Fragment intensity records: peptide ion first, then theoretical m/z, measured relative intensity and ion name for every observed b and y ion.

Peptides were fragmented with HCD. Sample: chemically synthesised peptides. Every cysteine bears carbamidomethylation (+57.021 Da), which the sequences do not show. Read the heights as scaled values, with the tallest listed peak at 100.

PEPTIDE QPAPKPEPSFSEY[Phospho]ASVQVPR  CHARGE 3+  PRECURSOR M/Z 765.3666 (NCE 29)
mz:175.1190 int:10 "y1+"
mz:226.1186 int:3 "b2+"
mz:272.1717 int:100 "y2+"
mz:297.1557 int:5 "b3+"
mz:299.6872 int:3 "y5++"
mz:371.2401 int:43 "y3+"
mz:499.2987 int:69 "y4+"
mz:564.7579 int:10 "y9++"
mz:598.3671 int:43 "y5+"
mz:608.2739 int:23 "y10++"
mz:681.8081 int:5 "y11++"
mz:685.3992 int:100 "y6+"
mz:756.4363 int:87 "y7+"
mz:773.8505 int:26 "y13++"
mz:805.3503 int:2 "b14++"
mz:886.8982 int:8 "y15++"
mz:950.9457 int:2 "y16++"
mz:999.4659 int:81 "y8+"
mz:1034.9906 int:8 "y18++"
mz:1079.5520 int:3 "b10+"
mz:1128.5085 int:20 "y9+"
mz:1215.5405 int:33 "y10+"
mz:1362.6090 int:4 "y11+"
mz:1449.6410 int:2 "y12+"

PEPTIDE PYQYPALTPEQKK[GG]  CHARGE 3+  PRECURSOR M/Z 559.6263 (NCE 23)
mz:261.1234 int:3 "b2+"
mz:261.1557 int:1 "y1+"
mz:372.2060 int:96 "y5++"
mz:389.1819 int:5 "b3+"
mz:389.2507 int:1 "y2+"
mz:422.7298 int:21 "y6++"
mz:479.2718 int:2 "y7++"
mz:517.3093 int:4 "y3+"
mz:552.2453 int:11 "b4+"
mz:563.3168 int:3 "y9++"
mz:644.8484 int:1 "y10++"
mz:646.3519 int:5 "y4+"
mz:649.2980 int:1 "b5+"
mz:708.8777 int:2 "y11++"
mz:720.3351 int:36 "b6+"
mz:743.4046 int:100 "y5+"
mz:833.4192 int:42 "b7+"
mz:844.4523 int:13 "y6+"
mz:934.4669 int:20 "b8+"
mz:957.5364 int:2 "y7+"

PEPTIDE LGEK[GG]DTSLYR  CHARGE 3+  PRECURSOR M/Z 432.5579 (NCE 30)
mz:171.1128 int:15 "b2+"
mz:175.1190 int:26 "y1+"
mz:226.1368 int:4 "y3++"
mz:269.6528 int:2 "y4++"
mz:271.6503 int:2 "b4++"
mz:300.1554 int:5 "b3+"
mz:329.1638 int:2 "b5++"
mz:338.1823 int:90 "y2+"
mz:379.6876 int:2 "b6++"
mz:423.2036 int:1 "b7++"
mz:451.2664 int:77 "y3+"
mz:498.7591 int:12 "y7++"
mz:538.2984 int:100 "y4+"
mz:542.2933 int:5 "b4+"
mz:563.2804 int:8 "y8++"
mz:591.7911 int:11 "y9++"
mz:639.3461 int:34 "y5+"
mz:657.3203 int:10 "b5+"
mz:754.3730 int:32 "y6+"
mz:758.3679 int:4 "b6+"
mz:845.4000 int:4 "b7+"
mz:996.5109 int:5 "y7+"

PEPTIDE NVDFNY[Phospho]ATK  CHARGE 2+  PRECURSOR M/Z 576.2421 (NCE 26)
mz:147.1128 int:2 "y1+"
mz:214.1186 int:27 "b2+"
mz:248.1605 int:2 "y2+"
mz:319.1976 int:2 "y3+"
mz:329.1456 int:7 "b3+"
mz:412.1729 int:2 "y6++"
mz:469.6864 int:1 "y7++"
mz:519.2206 int:6 "y8++"
mz:562.2272 int:4 "y4+"
mz:676.2702 int:10 "y5+"
mz:823.3386 int:20 "y6+"
mz:938.3655 int:100 "y7+"
mz:1037.4340 int:2 "y8+"